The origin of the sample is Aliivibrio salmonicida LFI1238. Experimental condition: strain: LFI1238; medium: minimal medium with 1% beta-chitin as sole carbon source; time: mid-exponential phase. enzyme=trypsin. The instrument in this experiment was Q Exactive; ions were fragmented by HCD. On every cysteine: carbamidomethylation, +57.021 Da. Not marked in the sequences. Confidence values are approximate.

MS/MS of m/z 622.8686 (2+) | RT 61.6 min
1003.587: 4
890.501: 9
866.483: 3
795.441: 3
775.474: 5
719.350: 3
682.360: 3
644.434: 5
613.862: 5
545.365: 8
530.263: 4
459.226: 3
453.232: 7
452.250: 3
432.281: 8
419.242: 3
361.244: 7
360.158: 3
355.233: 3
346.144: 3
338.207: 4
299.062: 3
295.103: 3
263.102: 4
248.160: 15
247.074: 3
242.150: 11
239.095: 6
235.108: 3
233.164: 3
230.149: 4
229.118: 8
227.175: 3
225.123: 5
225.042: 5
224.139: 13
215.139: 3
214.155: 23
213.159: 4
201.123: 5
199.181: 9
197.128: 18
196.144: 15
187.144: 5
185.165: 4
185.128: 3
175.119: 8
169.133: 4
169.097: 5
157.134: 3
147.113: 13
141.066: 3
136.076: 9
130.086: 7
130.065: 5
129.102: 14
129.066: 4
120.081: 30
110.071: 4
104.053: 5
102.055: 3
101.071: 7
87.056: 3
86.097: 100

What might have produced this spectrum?
QLIDMVLALTK
Estimated confidence: 0.99

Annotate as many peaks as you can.
86.097,imm(L/I)
101.071,a1
104.053,imm(M)
129.102,y1-H2O
130.086,y1-NH3
147.113,y1
157.134,internal-LA-CO
185.128,internal-LA
185.165,internal-VL-CO
187.144,internal-LT-CO
197.128,internal-LT-H2O
199.181,internal-LI-CO
201.123,internal-ID-CO
213.159,internal-VL
214.155,a2
215.139,internal-LT
224.139,b2-H2O
225.123,b2-NH3
227.175,internal-LI
229.118,internal-ID
230.149,y2-H2O
242.150,b2
247.074,internal-DM
248.160,y2
338.207,b3-NH3
346.144,internal-DMV
355.233,b3
360.158,internal-IDM
361.244,y3
432.281,y4
452.250,b4-H2O
453.232,b4-NH3
459.226,internal-IDMV
545.365,y5
613.862,precursor-H2O²⁺
644.434,y6
682.360,b6-H2O
775.474,y7
795.441,b7-H2O
866.483,b8-H2O
890.501,y8
1003.587,y9

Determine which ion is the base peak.
That peak, m/z 86.097, is imm(L/I): the immonium ion of leucine or isoleucine.

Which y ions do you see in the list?
y1, y2, y3, y4, y5, y6, y7, y8 and y9.

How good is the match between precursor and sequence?
Taking 622.8678 as the calculated m/z, the error equals +1.3 ppm.

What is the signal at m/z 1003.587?
m/z 1003.587 corresponds to y9, i.e. the last 9 residues (IDMVLALTK), charge 1+.